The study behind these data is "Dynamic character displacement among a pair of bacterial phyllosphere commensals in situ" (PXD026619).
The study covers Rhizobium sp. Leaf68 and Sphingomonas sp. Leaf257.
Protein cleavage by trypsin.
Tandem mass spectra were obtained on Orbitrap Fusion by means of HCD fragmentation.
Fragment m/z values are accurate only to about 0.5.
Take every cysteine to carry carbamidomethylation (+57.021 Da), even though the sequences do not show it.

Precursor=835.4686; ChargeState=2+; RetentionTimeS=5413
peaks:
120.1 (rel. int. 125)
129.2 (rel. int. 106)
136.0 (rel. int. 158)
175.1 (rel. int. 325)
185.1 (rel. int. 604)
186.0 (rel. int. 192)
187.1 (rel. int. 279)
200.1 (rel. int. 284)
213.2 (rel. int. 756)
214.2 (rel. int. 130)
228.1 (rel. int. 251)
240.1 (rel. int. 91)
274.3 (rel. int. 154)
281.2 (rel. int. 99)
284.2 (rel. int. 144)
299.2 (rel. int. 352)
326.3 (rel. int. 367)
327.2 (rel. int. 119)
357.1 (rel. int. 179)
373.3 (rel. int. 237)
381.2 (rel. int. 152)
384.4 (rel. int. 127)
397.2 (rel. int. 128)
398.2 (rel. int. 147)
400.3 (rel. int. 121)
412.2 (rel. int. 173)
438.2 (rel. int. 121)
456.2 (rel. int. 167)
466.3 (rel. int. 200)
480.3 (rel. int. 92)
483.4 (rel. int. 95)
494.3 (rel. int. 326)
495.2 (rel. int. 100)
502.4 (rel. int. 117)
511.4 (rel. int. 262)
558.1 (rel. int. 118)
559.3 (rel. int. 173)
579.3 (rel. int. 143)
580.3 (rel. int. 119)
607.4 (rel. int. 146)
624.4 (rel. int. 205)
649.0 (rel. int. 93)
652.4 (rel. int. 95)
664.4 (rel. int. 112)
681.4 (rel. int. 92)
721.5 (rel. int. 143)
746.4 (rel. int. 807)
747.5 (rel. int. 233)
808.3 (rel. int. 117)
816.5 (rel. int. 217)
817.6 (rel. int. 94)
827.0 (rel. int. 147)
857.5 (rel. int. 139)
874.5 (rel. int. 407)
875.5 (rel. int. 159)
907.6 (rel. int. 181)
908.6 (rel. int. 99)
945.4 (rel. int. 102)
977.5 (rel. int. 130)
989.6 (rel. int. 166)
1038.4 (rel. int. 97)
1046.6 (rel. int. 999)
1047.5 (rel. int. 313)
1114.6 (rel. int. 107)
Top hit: VILANLGDQPFEVVR (99%)
Chemical formula: C76H124N20O22; Mass error: +1.6 ppm; Precursor neutral mass: 1668.923 Da
Matched peaks:
120.1 → imm. F
175.1 → y1
185.1 → a2
213.2 → b2
274.3 → y2
326.3 → b3
373.3 → y3
397.2 → b4
483.4 → a5
494.3 → b5-NH3
495.2 → b5-NH3 13C
502.4 → y4
511.4 → b5
607.4 → b6-NH3
624.4 → b6
664.4 → b7-NH3
681.4 → b7
746.4 → y6
747.5 → y6 13C
857.5 → y7-NH3
874.5 → y7
875.5 → y7 13C
989.6 → y8
1046.6 → y9
1047.5 → y9 13C